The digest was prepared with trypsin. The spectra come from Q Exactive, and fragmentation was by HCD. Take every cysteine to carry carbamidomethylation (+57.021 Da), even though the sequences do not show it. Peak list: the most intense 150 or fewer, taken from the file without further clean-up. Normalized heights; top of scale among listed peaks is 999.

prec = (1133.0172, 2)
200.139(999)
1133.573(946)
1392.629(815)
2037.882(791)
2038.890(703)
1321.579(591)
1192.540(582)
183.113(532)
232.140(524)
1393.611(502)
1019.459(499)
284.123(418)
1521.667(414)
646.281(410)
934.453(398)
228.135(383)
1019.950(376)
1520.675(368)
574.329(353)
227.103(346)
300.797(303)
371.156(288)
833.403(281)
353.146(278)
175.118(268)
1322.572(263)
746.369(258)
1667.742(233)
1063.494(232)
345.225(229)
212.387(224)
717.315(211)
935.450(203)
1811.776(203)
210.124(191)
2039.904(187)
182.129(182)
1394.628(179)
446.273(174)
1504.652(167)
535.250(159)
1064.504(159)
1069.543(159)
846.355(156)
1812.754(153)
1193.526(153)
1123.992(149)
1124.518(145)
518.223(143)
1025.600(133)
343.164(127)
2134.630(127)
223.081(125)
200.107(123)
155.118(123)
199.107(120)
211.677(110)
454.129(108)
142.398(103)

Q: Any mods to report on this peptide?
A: Nope.

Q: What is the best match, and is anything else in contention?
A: QVPEGSFQAEEETSGDQTLGR (very strong)

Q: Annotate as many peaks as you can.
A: 175.118 is y1, 199.107 is int(PE-CO), 200.139 is a2, 210.124 is b2-H2O, 227.103 is int(PE), 228.135 is b2, 232.140 is y2, 284.123 is int(PEG), 345.225 is y3, 371.156 is int(PEGS), 446.273 is y4, 518.223 is int(PEGSF), 574.329 is y5, 646.281 is int(PEGSFQ), 746.369 is y7, 833.403 is y8, 934.453 is y9, 935.450 is y9 13C, 1019.459 is y19 2+, 1063.494 is y10, 1064.504 is y10 13C, 1123.992 is p-H2O 2+, 1124.518 is p-NH3 2+, 1192.540 is y11, 1321.579 is y12, 1322.572 is y12 13C, 1392.629 is y13, 1520.675 is y14, 1521.667 is y14 13C, 1667.742 is y15, 1811.776 is y17, 2037.882 is y19, 2038.890 is y19 13C, 2039.904 is y19 13C2

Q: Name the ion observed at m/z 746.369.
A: At m/z 746.369: y7, corresponding to the last 7 residues (GDQTLGR), charge 1+.